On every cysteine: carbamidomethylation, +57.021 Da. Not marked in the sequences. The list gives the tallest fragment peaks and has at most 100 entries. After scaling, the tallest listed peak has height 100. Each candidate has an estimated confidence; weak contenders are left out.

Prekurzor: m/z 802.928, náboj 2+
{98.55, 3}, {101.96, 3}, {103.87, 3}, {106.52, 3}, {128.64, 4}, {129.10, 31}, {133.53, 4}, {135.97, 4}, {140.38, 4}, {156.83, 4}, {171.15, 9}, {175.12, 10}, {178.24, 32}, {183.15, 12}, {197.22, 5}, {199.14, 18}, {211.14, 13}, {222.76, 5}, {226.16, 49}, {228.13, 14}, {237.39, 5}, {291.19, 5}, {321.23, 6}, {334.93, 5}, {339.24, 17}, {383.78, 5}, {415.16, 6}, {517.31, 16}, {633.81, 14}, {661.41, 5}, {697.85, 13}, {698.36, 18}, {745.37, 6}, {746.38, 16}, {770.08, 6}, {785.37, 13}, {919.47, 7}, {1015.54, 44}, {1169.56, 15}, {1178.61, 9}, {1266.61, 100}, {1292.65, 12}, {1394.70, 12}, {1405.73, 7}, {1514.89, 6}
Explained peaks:
175.12	y1 +R
517.31	y4 +TLQ
919.47	y7 +TWD
1169.56	y9 +SY
1266.61	y10 +P
633.81	y10++
1394.70	y11 +K
697.85	y11++
746.38	y12++ +P
211.14	b2 +LP
339.24	b3 +K
321.23	b3-H2O
183.15	a2
226.16	internal-PK
698.36	y11++ M+1
Match: LPKPSYTWDTLQR (prob. 0.99)
Molecular formula: C74H113N19O21
Calculated monoisotopic mass: 1603.8358 Da
Matched intensity: 53%
Backbone bonds with an ion: 7 of 12
Species: Prevotella intermedia
Neutral mass: 1603.841 Da
Order not shown by the fragments: S5-Y6, T7-D9, T10-Q12

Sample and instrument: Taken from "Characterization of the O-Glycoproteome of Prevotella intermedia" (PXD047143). Derived from Prevotella intermedia ATCC 25611 = DSM 20706. Recorded for this sample: strain: ATCC 25611. The protein sample was treated with trypsin for digestion. Instrument: Orbitrap Fusion Lumos; fragmentation: HCD.